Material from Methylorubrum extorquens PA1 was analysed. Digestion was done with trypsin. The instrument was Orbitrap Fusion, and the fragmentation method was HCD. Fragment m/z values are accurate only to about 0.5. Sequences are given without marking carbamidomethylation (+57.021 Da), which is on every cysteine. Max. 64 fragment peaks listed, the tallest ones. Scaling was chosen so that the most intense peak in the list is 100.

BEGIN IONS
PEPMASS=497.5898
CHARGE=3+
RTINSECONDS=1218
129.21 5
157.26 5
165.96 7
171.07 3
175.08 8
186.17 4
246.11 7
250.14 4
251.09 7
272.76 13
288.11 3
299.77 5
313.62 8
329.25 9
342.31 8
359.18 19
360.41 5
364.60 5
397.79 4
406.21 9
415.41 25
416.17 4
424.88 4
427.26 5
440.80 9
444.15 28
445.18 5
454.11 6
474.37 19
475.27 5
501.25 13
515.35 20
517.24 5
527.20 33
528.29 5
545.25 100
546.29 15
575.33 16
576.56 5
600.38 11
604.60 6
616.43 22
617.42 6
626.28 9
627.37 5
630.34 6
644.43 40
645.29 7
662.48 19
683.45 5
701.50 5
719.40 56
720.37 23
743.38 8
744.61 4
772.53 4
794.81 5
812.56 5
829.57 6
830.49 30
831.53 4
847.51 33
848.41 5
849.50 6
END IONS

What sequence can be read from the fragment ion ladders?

Taking the precursor at m/z 497.5898 with its charge of 3+, we get a neutral mass of 1489.748 Da.

y series | from C-terminus | start H2O + H+ (19.018):
y1 175.08: +156.06 = R
y2 246.11: +71.03 = A
y3 359.18: +113.07 = L/I
y4 474.37: +115.19 = D
y5 575.33: +100.96 = T
y6 662.48: +87.15 = S
y7 719.40: +56.92 = G
y8 847.51: +128.11 = K/Q
From the last y ion up to MH+: 643.24 = an unresolved gap

b series from the N-terminal end, starting value H+ (1.007):
b 329.25: +328.24 = an unresolved gap
b 444.15: +114.90 = D
b 545.25: +101.10 = T
b 644.43: +99.18 = V
b 772.53: +128.10 = K/Q

What the steps support is [328.24]DTV(K/Q)GSTDLAR; they leave the rest open. Read L as L or I.

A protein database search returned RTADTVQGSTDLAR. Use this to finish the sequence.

The gap of 328.24 is RTA, calculated 328.186.
Its calculated mass is 1489.748 Da, and the precursor gives 1489.748.

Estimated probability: 99%
Peak assignments:
| m/z | ion |
|---|---|
| 175.08 | y1 |
| 246.11 | y2 |
| 359.18 | y3 |
| 474.37 | y4 |
| 575.33 | y5 |
| 662.48 | y6 |
| 719.40 | y7 |
| 847.51 | y8 |
| 329.25 | b3 |
| 444.15 | b4 |
| 545.25 | b5 |
| 644.43 | b6 |
| 772.53 | b7 |
| 515.35 | y10-H2O++ |
| 427.26 | b4-NH3 |
| 527.20 | b5-H2O |
| 626.28 | b6-H2O |
| 406.21 | b8-H2O++ |
| 129.21 | a1 |
| 616.43 | a6 |
| 415.41 | b8++ or y8-H2O++ |
| 445.18 | b4 M+1 |
| 475.27 | y4 M+1 |
| 546.29 | b5 M+1 |
| 645.29 | b6 M+1 |
| 720.37 | y7 M+1 |
| 848.41 | y8 M+1 |